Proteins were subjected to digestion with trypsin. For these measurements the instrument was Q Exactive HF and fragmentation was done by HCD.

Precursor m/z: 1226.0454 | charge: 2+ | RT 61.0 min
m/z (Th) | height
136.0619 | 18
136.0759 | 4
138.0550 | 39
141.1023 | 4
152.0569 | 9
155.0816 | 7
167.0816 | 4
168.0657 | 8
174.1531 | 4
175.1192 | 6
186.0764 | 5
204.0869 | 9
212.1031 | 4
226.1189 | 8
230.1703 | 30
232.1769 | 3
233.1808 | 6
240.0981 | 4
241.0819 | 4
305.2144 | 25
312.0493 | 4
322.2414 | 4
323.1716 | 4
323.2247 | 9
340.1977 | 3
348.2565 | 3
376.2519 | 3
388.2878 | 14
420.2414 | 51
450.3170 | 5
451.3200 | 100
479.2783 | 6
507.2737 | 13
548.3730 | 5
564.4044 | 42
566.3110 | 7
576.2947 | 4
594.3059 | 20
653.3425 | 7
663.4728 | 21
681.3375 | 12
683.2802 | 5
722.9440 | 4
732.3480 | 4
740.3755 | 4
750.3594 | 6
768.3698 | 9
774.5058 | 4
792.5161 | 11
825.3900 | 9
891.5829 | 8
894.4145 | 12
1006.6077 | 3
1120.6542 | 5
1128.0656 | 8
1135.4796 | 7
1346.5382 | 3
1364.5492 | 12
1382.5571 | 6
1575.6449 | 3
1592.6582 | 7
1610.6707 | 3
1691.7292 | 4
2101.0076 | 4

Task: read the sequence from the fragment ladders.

The precursor ion at m/z 1226.0454 carries charge 2+, so its neutral mass is 2450.076 Da.

The y-ion series, read from the C-terminus, with a start of 19.018 (water plus a proton):
y1 451.3200: +432.3022 = K(+304.21)
y2 564.4044: +113.0844 = L/I
y3 663.4728: +99.0684 = V
y4 792.5161: +129.0433 = E
y5 891.5829: +99.0668 = V
y6 1006.6077: +115.0248 = D
y7 1120.6542: +114.0465 = N
Taking the last y ion from MH+ leaves 1330.43 = a gap that this step does not resolve

In the b series, reading runs from the N-terminus and begins at a proton (1.007):
b1 420.2414: +419.2341 = D with the terminal +304.21
b2 507.2737: +87.0323 = S
b3 594.3059: +87.0322 = S
b4 681.3375: +87.0316 = S
b5 768.3698: +87.0323 = S
b6 825.3900: +57.0202 = G

Between the cleavages of b 825.3900 and y 1120.6542, by the precursor mass: 506.05 = a gap that this step does not resolve

Partial sequence: [TMTpro]-DSSSSG{506.05}NDVEVLK[TMTpro]. Read L as L or I.

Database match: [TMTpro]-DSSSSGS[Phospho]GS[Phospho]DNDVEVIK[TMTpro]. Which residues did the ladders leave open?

506.05 = S[Phospho]GS[Phospho]D (calculated 506.045)
Its calculated mass is 2450.075 Da, and the precursor gives 2450.076.

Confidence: confident
Fragment assignments:
m/z 305.2144: tag ion
m/z 420.2414: b1+
m/z 451.3200: y1+
m/z 479.2783: a2+
m/z 507.2737: b2+
m/z 564.4044: y2+
m/z 566.3110: a3+
m/z 576.2947: b3-H2O+
m/z 594.3059: b3+
m/z 653.3425: a4+
m/z 663.4728: y3+
m/z 681.3375: b4+
m/z 740.3755: a5+
m/z 750.3594: b5-H2O+
m/z 768.3698: b5+
m/z 774.5058: y4-H2O+
m/z 792.5161: y4+
m/z 825.3900: b6+
m/z 891.5829: y5+
m/z 894.4145: b7-H3PO4+
m/z 1006.6077: y6+
m/z 1120.6542: y7+